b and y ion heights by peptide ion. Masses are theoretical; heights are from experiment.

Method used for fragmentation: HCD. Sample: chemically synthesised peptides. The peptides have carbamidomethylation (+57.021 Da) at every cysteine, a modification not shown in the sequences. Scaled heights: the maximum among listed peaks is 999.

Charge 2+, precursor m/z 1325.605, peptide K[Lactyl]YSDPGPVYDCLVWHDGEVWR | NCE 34
175.119	479	y1
361.198	103	y2
364.187	180	b2
451.219	222	b3
460.267	101	y3
566.246	186	b4
646.331	999	y5
761.358	340	y6
898.417	475	y7
994.460	113	y16(2+)
1084.496	962	y8
1183.564	342	y9

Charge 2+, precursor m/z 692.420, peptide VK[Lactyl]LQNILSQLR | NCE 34
175.119	324	y1
288.203	88	y2
300.192	586	b2
328.192	32	b5(2+)
413.276	155	b3
503.294	199	y4
541.334	27	b4
616.378	345	y5
729.462	159	y6
843.505	403	y7
971.563	547	y8
1084.647	999	y9
1284.763	42	y10

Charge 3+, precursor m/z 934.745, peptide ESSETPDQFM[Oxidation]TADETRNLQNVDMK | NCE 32
147.113	469	y1
217.082	774	b2
278.153	932	y2
304.114	168	b3
393.180	379	y3
433.157	134	b4
492.249	106	y4
534.204	189	b5
559.293	14	y9(2+)
606.292	229	y5
609.817	54	y10(2+)
674.338	171	y11(2+)
734.350	78	y6
746.284	58	b7
767.370	120	y13(2+)
817.894	82	y14(2+)
847.434	10	y7
891.411	115	y15(2+)
961.477	37	y8
964.946	518	y16(2+)
1028.975	257	y17(2+)
1086.488	115	y18(2+)
1135.015	999	y19(2+)
1185.539	275	y20(2+)
1218.626	103	y10
1347.669	16	y11
1462.695	97	y12
1781.816	20	y15
1928.884	61	y16

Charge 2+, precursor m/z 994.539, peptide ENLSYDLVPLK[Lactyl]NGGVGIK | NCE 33
147.113	125	y1
244.093	472	b2
260.197	55	y2
317.218	170	y3
357.177	241	b3
416.287	68	y4
444.209	115	b4
473.308	172	y5
530.330	999	y6
722.299	108	b6
835.383	93	b7
934.452	77	b8